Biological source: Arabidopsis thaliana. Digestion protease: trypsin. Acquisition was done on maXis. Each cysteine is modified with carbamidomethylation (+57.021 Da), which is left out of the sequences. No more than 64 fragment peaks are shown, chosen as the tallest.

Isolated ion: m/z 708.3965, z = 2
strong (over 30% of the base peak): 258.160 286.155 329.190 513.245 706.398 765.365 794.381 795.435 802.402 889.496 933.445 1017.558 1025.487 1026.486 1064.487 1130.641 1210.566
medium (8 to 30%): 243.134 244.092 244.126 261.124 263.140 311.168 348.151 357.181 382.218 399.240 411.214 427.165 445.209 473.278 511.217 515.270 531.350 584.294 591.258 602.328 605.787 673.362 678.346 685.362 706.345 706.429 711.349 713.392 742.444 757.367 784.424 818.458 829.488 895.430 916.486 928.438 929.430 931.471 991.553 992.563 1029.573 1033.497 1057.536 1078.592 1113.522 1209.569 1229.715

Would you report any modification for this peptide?
Modifications to report: none.

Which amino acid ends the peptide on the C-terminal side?
Lysine (K).

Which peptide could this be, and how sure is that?
WVLQAESAGTILK
Posterior probability: 0.99
Other contenders: none found

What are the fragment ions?
  258.160 a2
  286.155 b2
  399.240 b3
  531.350 y5
  818.458 y8
  889.496 y9
  1017.558 y10
  1026.486 b10-NH3
  1130.641 y11
  1229.715 y12

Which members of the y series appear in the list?
y5, y8, y9, y10, y11 and y12.

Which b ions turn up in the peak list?
b2 and b3.

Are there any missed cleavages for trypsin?
No, none.

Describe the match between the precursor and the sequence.
Calculated m/z: 708.3983; error: -2.5 ppm.